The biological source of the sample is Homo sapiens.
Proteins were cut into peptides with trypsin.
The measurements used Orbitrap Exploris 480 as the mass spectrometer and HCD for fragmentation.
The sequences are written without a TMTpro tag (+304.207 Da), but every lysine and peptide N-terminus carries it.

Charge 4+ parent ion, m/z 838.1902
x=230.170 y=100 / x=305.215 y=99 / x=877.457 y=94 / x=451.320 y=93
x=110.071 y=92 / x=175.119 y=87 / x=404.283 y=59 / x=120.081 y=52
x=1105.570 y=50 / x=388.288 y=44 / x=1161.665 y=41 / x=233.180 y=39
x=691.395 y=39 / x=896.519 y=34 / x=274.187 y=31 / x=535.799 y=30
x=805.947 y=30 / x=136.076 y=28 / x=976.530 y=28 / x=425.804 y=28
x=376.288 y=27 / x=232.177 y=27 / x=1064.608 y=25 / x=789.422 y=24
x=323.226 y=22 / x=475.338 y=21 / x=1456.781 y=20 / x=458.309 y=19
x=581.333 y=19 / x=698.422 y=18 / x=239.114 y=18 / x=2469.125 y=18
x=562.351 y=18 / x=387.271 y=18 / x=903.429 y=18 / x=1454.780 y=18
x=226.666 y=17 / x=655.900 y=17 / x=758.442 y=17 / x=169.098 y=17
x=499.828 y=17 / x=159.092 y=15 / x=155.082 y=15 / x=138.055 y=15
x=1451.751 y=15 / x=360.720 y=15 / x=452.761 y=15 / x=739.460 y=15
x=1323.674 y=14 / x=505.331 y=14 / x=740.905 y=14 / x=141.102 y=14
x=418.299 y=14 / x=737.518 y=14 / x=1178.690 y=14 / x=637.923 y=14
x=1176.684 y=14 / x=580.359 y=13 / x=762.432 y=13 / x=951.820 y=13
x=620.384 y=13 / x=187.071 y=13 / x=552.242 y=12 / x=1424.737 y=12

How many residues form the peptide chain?
Peptide length = 23 residues.

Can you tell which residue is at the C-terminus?
K (lysine).

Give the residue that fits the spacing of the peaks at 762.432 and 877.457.
A residue mass of 115.027, that of aspartate (D), matches the observed gap of 115.025.

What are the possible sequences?
VTGEADVEFATHEDAVAAM[+15.9949]SKDK (prob. 99%)

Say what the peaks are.
451.320 [y(1)], 499.828 [y(3) 2+], 404.283 [b(1)], 505.331 [b(2)], 562.351 [b(3)], 691.395 [b(4)], 762.432 [b(5)], 877.457 [b(6)], 976.530 [b(7)], 1105.570 [b(8)], 1323.674 [b(10)], 903.429 [b(14) 2+], 376.288 [a(1)], 110.071 [immonium H], 120.081 [immonium F], 305.215 [intact tag]

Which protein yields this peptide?
Heterogeneous nuclear ribonucleoprotein H (HNRNPH1, P31943), residues 327 to 349.

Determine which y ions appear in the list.
y1 and y3.